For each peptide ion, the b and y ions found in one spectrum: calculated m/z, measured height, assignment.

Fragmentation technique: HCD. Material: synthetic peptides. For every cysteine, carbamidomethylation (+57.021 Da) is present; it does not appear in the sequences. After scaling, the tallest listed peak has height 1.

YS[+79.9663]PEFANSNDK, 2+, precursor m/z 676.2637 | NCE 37
147.113:0.520[y1] 262.140:0.340[y2] 331.069:0.160[b2] 376.183:0.310[y3] 463.215:0.490[y4]
577.258:0.520[y5] 648.295:0.740[y6] 795.363:1.000[y7] 924.406:0.560[y8] 1021.458:0.250[y9]

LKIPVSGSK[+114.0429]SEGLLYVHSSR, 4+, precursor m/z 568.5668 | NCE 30
175.119:0.090[y1] 242.186:0.490[b2] 243.625:0.120[y4 2+] 262.151:0.030[y2] 293.159:0.120[y5 2+]
349.183:0.190[y3] 355.270:0.430[b3] 374.690:0.120[y6 2+] 431.233:0.110[y7 2+] 486.242:0.430[y4]
487.775:0.020[y8 2+] 497.263:0.070[y12 3+] 516.285:0.150[y9 2+] 526.274:0.050[y13 3+] 545.281:0.030[y14 3+]
551.392:0.040[b5] 556.327:0.030[b10 2+] 574.292:0.110[y15 3+] 580.807:0.080[y10 2+] 585.310:0.370[y5]
607.315:0.060[y16 3+] 624.323:0.330[y11 2+] 639.666:1.000[y17 3+] 677.360:0.340[y18 3+] 705.901:0.030[b13 2+]
745.392:0.070[y12 2+] 748.374:0.440[y6] 762.443:0.040[b14 2+] 788.908:0.050[y13 2+] 817.418:0.080[y14 2+]
860.934:0.440[y15 2+] 861.458:0.440[y7] 910.469:0.090[y16 2+] 958.995:0.100[y17 2+] 974.542:0.040[y8]
1031.563:0.060[y9] 1160.606:0.030[y10]

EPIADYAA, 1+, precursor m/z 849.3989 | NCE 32
161.092:0.312[y2] 227.103:0.625[b2] 324.155:0.500[y3] 340.187:0.562[b3] 411.224:1.000[b4]
526.251:0.938[b5] 689.314:0.812[b6]

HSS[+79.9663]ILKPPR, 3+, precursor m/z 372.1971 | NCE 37
175.119:0.820[y1] 185.116:0.100[y3 2+] 225.098:0.060[b2] 272.172:0.510[y2] 369.224:1.000[y3]
392.097:0.060[b3] 497.319:0.190[y4] 505.181:0.120[b4] 610.404:0.080[y5]